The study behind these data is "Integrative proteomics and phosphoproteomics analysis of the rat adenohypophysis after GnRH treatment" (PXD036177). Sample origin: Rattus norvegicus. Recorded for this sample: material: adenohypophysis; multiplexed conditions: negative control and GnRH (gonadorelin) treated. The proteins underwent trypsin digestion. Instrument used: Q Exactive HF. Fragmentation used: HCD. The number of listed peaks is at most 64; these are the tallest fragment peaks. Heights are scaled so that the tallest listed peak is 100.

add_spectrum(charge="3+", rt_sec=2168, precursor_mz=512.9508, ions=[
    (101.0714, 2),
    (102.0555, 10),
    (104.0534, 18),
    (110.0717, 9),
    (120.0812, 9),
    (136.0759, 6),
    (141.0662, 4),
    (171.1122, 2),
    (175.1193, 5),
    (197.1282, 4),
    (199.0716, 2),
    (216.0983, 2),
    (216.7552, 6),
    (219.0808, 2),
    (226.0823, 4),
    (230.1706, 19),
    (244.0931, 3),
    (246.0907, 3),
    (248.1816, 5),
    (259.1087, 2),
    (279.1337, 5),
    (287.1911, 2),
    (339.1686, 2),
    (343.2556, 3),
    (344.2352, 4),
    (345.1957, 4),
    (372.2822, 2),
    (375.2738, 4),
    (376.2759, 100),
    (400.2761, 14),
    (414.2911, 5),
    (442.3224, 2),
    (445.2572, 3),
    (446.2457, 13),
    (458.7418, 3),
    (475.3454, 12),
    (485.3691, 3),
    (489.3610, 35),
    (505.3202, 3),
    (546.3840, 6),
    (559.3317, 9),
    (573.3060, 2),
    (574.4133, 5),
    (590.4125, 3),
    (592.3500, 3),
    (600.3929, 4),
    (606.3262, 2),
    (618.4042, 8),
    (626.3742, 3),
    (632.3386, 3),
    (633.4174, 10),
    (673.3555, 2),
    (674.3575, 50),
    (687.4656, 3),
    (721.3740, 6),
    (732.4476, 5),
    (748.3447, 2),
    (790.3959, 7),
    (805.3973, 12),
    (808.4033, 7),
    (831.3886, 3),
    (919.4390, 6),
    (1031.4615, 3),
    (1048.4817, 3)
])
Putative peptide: [+229.1629]-SEIDMNEIK[+229.1629]
Probability: 99%
Runners-up: n/a
Modifications: a TMT 6/10/11-plex tag on the N-terminus and a TMT 6/10/11-plex tag on K9
Elemental formula: C60[13C]8H115N13[15N]2O22S
Calculated mass: 1535.8271 Da
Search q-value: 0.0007
Source protein: Annexin A1 (Anxa1, P07150)
Location: 304-312
Protein's organism: Rattus norvegicus
Ion assignments: 376.2759 (y1), 674.3575 (b4), 489.3610 (y2), 230.1706 (cleaved tag), 104.0534 (immonium M), 446.2457 (b2), 805.3973 (b5), 102.0555 (immonium E), 559.3317 (b3), 618.4042 (y3), 919.4390 (b6), 732.4476 (y4), 600.3929 (y3-H2O), 226.0823 (NE-H2O internal), 1048.4817 (b7), 244.0931 (NE internal), 1031.4615 (b7-NH3), 246.0907 (MN internal), 216.0983 (NE-CO internal)